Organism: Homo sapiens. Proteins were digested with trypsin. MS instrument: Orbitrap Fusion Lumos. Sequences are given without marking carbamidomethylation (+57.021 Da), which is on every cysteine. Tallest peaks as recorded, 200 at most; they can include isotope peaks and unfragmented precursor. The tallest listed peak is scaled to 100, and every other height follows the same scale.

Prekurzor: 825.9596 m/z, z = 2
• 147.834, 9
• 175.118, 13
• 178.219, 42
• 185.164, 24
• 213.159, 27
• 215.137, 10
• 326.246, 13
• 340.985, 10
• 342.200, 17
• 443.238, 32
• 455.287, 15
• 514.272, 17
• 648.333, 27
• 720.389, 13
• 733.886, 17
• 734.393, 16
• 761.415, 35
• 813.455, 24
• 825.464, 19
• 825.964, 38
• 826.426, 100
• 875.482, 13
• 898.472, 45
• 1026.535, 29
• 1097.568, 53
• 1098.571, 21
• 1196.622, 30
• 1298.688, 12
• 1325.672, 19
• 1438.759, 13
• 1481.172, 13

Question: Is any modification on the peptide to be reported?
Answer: No, there is none to report.

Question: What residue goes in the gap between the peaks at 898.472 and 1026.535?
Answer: They sit 128.063 apart, and that matches glutamine (Q) (residue mass 128.059).

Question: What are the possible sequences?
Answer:
  LVLEVAQHLGESTVR	99%

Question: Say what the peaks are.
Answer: 175.118 y1, 648.333 y6, 761.415 y7, 898.472 y8, 1026.535 y9, 1097.568 y10, 1196.622 y11, 1325.672 y12, 1438.759 y13, 213.159 b2, 326.246 b3, 455.287 b4, 185.164 a2, 825.964 p^2+, 342.200 internal-VLE, 1098.571 y10 iso1